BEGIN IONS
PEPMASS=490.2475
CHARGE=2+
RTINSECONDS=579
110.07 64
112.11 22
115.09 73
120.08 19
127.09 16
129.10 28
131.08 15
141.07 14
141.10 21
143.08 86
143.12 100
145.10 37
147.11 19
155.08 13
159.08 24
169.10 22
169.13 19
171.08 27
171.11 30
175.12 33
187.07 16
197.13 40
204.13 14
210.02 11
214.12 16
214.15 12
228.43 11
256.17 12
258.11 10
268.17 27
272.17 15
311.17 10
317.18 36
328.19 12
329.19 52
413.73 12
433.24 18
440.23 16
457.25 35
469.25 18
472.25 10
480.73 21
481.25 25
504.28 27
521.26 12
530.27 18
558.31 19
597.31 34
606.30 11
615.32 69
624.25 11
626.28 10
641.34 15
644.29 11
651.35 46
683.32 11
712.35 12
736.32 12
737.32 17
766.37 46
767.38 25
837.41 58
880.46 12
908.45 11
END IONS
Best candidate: AAADFATQGK (99%)
PTMs: none
Mass error: +3.5 ppm
Backbone bonds with an ion: 8 of 9
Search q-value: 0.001
Protein: [F-actin]-monooxygenase MICAL1 (Mical1, D3ZBP4)
Species: Rattus norvegicus
Residues whose order the peaks leave open: T7-Q8
Fragment annotation: 115.09: a2, 120.08: Imm-F, 129.10: y1-H2O, 143.08: b2, 147.11: y1, 204.13: y2, 214.12: b3, 258.11: internal AAD, 433.24: y4, 481.25: prec-H2O++, 504.28: y5, 651.35: y6, 766.37: y7, 837.41: y8, 908.45: y9

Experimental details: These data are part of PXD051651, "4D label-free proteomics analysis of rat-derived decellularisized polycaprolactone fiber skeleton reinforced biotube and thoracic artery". Sampled organism(s): Rattus norvegicus. The study profiles the proteins in two decellularized rat-derived scaffolds to judge their capacity to induce vascular regeneration as vascular grafts. It compares a decellularized polycaprolactone fiber skeleton reinforced biotube with decellularized thoracic artery using label-free proteomics. For digestion, trypsin was used. Tandem mass spectra were obtained on Orbitrap Fusion by means of HCD fragmentation.